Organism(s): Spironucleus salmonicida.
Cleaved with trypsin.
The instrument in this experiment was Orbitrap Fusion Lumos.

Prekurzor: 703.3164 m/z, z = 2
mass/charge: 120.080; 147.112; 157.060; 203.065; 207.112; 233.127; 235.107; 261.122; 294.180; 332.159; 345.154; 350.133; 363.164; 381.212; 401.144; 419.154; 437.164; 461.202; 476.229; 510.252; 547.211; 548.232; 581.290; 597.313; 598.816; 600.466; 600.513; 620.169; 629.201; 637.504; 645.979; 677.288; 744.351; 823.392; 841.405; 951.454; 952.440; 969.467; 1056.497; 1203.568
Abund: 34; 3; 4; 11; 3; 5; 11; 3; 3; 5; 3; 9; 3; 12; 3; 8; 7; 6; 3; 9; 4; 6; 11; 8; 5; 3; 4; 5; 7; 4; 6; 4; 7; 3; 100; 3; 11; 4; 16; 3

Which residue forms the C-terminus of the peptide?
The residue is lysine (K).

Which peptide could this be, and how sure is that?
SDFSQPYAESFK
ID confidence: 99%

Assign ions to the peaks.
{"147.112": "y1", "294.180": "y2", "381.212": "y3", "510.252": "y4", "581.290": "y5", "744.351": "y6", "841.405": "y7", "969.467": "y8", "1056.497": "y9", "1203.568": "y10", "203.065": "b2", "350.133": "b3", "437.164": "b4", "823.392": "y7-H2O", "951.454": "y8-H2O", "952.440": "y8-NH3", "476.229": "y8-H2O^2+", "419.154": "b4-H2O", "547.211": "b5-H2O", "207.112": "internal FS-CO", "233.127": "internal PY-CO", "235.107": "internal FS", "261.122": "internal PY", "332.159": "internal PYA", "345.154": "internal FSQ-H2O", "363.164": "internal FSQ", "461.202": "internal PYAE", "548.232": "internal PYAES", "120.080": "Imm-F"}

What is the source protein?
Uncharacterized protein (SS50377_19152, V6LAF3), residues 362 to 373.